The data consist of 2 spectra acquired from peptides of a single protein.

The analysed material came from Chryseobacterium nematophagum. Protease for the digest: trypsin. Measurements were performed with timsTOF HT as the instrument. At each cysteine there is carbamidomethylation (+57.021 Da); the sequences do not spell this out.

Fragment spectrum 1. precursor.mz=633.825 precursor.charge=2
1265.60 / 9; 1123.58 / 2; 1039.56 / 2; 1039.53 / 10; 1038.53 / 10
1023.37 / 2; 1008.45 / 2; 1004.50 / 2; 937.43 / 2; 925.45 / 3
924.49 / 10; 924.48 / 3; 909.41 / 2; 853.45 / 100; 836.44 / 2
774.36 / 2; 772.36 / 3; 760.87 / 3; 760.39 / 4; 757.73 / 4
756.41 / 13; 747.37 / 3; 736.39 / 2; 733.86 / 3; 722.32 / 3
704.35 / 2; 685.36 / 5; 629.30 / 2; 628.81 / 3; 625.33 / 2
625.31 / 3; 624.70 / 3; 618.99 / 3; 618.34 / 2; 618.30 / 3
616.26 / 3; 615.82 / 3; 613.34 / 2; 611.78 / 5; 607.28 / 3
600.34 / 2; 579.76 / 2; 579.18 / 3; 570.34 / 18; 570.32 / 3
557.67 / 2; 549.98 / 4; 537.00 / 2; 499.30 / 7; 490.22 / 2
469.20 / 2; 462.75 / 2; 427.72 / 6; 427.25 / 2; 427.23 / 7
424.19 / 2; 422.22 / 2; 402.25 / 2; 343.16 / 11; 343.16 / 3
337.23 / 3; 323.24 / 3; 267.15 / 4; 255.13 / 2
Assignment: VENAPADAPNIR (confidence 0.99)
Fragment annotation: b3 (343.16); y3 (402.25); y8^2 (427.23); y9^2 (462.75); y4 (499.30); y5 (570.34); precursor-17^2 (625.31); y6 (685.36); y7 (756.41); y8-17 (836.44); y8 (853.45); y9 (924.49); y10 (1038.53); y10 M+1 (1039.53)

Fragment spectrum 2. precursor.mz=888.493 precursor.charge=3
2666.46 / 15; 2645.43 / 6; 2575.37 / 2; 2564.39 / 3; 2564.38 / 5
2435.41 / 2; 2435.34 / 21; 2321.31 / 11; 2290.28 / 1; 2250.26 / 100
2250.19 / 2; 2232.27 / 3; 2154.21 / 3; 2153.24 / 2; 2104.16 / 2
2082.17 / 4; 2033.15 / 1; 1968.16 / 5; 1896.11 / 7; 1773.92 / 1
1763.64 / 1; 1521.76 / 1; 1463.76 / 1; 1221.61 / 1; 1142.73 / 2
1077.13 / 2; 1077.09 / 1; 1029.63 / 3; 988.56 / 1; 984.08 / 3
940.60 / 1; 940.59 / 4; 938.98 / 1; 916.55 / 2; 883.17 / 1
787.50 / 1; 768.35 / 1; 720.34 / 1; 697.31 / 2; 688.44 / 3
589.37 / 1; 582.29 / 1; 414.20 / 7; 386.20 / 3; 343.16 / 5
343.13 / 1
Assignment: VENAPADAPNIRCILLEVVSKVQK (confidence 0.99)
Fragment annotation: b3 (343.16); a4 (386.20); b4 (414.20); b6 (582.29); y5 (589.37); y6 (688.44); b7 (697.31); b8 (768.35); y7 (787.50); y8 (916.55); b17^2 (938.98); y17^2 (984.08); y9 (1029.63); y19^2 (1077.09); y10 (1142.73); b14 (1521.76); y16 (1896.11); y18 (2082.17); y19 (2153.24); y20-18 (2232.27); y20 (2250.26); y21 (2321.31); y22 (2435.34); y23 (2564.39)

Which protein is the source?
DUF4377 domain-containing protein (D1632_13640, A0A3M7LC77).

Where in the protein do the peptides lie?
VENAPADAPNIR (48-59), VENAPADAPNIRCILLEVVSKVQK (48-71).

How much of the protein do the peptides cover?
24 of 71 residues, which is 34%.